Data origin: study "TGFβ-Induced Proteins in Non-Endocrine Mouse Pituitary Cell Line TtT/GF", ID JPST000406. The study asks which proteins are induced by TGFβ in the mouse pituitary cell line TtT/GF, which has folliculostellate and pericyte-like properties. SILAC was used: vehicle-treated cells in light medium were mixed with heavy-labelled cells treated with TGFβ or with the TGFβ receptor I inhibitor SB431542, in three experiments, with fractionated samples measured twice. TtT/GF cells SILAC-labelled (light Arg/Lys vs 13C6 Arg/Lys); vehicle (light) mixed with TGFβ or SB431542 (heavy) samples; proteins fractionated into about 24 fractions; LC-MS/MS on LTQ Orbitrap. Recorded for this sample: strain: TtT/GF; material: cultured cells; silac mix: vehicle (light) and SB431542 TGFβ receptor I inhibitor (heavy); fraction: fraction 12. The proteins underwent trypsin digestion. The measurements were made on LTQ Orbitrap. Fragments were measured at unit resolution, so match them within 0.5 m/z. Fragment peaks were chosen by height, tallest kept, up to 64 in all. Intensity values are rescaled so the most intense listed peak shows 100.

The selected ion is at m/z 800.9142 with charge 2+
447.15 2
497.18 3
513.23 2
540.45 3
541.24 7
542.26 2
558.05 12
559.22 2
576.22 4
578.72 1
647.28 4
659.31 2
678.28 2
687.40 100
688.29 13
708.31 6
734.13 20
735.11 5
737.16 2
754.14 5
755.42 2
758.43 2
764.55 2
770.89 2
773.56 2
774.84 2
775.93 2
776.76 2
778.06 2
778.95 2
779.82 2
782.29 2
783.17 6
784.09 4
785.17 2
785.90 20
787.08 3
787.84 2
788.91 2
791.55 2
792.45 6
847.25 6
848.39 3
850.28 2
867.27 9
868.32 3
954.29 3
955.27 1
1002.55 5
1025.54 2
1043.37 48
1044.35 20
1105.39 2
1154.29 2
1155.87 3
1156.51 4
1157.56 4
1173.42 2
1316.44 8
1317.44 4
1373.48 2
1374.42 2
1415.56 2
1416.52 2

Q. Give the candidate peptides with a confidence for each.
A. GQVC[Carbamidomethyl]LPVISAENWK
P(correct): 0.90
Also possible: QRLEINC[Carbamidomethyl]QDPSIK [0.05]

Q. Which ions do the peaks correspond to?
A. 576.22: y4, 647.28: y5, 734.13: y6, 847.25: y7, 1043.37: y9, 1156.51: y10, 1316.44: y11, 708.31: y12(2+), 558.05: b5, 754.14: b7, 867.27: b8, 954.29: b9, 559.22: b5 M+1, 735.11: y6 M+1, 848.39: y7 M+1, 868.32: b8 M+1, 955.27: b9 M+1, 1044.35: y9 M+1, 1157.56: y10 M+1, 1317.44: y11 M+1

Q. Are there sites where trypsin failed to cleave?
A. Missed cleavages: none.

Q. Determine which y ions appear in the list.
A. y4, y5, y6, y7, y9, y10, y11 and y12.

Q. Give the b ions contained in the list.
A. b5, b7, b8 and b9.

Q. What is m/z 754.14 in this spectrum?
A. The peak at m/z 754.14 is the ion b7, which here means the first 7 residues (GQVCLPV), charge 1+.